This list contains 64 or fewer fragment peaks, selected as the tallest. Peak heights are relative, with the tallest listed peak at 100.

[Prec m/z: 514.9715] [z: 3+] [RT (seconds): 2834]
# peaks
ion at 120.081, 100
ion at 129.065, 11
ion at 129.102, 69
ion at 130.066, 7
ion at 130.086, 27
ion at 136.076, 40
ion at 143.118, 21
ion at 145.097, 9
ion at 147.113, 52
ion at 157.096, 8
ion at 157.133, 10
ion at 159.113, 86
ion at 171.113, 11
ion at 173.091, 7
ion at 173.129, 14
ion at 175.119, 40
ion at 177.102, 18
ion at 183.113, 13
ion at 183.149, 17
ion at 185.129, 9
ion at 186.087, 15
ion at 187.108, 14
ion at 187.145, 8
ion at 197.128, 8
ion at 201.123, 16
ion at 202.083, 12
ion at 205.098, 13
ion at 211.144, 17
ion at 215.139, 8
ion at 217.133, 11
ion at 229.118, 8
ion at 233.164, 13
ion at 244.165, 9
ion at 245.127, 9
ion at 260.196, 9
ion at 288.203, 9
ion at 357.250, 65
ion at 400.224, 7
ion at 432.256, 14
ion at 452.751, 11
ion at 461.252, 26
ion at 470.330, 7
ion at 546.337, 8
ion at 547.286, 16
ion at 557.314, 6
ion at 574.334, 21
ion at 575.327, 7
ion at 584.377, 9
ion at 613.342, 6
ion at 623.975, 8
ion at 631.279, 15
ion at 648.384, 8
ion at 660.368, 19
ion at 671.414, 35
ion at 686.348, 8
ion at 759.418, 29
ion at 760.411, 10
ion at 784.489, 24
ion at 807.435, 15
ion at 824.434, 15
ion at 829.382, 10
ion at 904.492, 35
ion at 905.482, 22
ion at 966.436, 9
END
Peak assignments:
Imm-F 120.081
y1-H2O 129.102
y1-NH3 130.086
y1 147.113
y2 260.196
y3 357.250
b5 461.252
y4 470.330
a6 546.337
b6-NH3 557.314
b6 574.334
y5 584.377
b7-H2O 613.342
y6 671.414
b8 759.418
y7 784.489
Interpretation: KGFGALGQLSNIPLK
Chance of being right: 0.99
Modified residues: none
Formula: C71H119N19O19
Calculated mass: 1541.8930 Da
Precursor mass error: -0.2 ppm
Order taken from the database: K1-A5, G7-Q8

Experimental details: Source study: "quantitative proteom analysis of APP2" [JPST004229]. Source species: Arabidopsis thaliana. Proteolysis: trypsin. Measured on Orbitrap Exploris 480 (HCD).